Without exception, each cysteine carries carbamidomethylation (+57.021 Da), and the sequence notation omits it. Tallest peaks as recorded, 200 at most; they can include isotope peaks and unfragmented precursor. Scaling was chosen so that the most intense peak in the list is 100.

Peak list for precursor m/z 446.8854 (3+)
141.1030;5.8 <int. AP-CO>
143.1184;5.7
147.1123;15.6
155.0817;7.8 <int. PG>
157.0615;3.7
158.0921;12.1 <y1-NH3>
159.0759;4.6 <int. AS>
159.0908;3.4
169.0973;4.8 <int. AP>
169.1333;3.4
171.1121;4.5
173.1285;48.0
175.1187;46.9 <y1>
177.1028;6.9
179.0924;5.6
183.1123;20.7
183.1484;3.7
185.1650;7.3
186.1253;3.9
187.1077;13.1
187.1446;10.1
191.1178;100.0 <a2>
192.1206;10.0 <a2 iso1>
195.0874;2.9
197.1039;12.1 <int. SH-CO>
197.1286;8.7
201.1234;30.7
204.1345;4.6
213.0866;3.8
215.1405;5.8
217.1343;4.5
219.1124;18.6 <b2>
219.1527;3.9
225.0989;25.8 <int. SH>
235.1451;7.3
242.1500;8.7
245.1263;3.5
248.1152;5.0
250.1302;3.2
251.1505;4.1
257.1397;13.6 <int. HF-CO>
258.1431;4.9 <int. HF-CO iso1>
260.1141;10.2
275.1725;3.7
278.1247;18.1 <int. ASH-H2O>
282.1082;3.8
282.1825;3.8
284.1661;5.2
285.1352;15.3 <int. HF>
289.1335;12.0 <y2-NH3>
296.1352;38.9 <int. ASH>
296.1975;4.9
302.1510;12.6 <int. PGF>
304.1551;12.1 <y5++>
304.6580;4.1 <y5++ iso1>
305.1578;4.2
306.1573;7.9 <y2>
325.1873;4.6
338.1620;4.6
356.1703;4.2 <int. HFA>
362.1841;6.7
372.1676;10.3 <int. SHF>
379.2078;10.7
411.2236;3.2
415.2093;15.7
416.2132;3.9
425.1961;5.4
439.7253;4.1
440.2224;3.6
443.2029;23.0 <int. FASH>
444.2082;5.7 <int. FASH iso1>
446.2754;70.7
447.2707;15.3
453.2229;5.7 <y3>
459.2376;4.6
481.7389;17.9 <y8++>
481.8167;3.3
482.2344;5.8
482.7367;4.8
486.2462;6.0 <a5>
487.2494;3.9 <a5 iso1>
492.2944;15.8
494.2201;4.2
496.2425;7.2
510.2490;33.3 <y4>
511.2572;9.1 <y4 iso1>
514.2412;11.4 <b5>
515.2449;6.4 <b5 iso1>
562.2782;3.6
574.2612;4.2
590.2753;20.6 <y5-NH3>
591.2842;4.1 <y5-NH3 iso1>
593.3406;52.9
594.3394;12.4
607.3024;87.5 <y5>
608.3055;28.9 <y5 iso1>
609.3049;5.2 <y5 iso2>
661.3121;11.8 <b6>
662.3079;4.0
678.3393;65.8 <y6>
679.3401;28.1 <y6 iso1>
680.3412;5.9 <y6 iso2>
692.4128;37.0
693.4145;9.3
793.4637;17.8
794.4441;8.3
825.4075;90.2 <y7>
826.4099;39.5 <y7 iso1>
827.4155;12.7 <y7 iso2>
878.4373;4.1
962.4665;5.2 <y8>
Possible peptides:
  AFASHFAPGFMR: almost certain
Molecular formula: C63H87N17O14S
Organism: Cupriavidus metallidurans
Neutral mass: 1337.634 Da
Specificity: one end was not made by the enzyme
Residues whose order the peaks leave open: A1-F2, A3-S4

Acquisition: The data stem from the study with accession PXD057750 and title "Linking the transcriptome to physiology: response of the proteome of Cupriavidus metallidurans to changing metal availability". The sample comes from Cupriavidus metallidurans CH34. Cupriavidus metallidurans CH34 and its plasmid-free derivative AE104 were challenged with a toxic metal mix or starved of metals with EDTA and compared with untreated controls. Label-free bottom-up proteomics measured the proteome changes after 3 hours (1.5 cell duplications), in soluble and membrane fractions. The proteins had been digested by trypsin. Setup: Orbitrap Exploris 480, HCD.